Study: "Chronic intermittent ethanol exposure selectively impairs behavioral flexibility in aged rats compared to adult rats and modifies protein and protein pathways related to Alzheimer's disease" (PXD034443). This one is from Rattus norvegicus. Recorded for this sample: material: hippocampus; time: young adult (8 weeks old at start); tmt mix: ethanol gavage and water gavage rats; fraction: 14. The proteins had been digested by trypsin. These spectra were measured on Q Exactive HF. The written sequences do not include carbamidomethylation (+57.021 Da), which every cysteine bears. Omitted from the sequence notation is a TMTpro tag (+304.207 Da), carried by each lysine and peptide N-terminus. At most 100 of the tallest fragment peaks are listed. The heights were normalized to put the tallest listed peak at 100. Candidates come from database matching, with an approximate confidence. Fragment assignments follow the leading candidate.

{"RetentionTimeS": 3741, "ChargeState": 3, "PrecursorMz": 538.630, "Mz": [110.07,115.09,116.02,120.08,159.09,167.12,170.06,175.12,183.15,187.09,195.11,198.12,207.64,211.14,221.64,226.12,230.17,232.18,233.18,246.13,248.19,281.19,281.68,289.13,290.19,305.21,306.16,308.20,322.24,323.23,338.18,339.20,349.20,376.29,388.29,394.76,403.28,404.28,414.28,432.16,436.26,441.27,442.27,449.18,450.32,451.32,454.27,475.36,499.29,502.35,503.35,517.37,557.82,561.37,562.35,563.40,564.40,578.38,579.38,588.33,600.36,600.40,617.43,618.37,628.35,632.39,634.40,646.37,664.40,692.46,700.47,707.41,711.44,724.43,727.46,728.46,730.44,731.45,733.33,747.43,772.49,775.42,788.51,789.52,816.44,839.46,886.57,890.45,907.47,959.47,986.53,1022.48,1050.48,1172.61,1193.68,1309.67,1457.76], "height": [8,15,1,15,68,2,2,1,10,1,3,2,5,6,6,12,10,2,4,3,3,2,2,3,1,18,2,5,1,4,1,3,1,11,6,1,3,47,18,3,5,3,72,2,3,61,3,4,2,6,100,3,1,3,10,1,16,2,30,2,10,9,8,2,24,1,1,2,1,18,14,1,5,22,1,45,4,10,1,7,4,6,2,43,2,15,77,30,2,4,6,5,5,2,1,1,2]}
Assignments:
451.32 → y1 +K
564.40 → y2 +L
724.43 → y3 +C
839.46 → y4 +D
986.53 → y5 +F
1172.61 → y6 +W
442.27 → b1 +H
221.64 → b1^2
628.35 → b2 +W
775.42 → b3 +F
890.45 → b4 +D
1050.48 → b5 +C
707.41 → y3-NH3
414.28 → a1
600.36 → a2
747.43 → a3
1022.48 → a5
449.18 → internal WFD
110.07 → immonium H
120.08 → immonium F
159.09 → immonium W
305.21 → cleaved tag
Top candidate: HWFDCLK (confident, 99%)
Theoretical neutral mass: 1612.8681 Da
Bond coverage: 6 of 6
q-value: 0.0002
Taxon: Rattus norvegicus
Neutral mass: 1612.868 Da
Probably mixed in: VVPQPPLQK, charge 3, m/z 538.68; its peaks: b2 503.35, y2 579.38, b3 600.40, y3 692.46, b4 728.46, y4 789.52, y5 886.57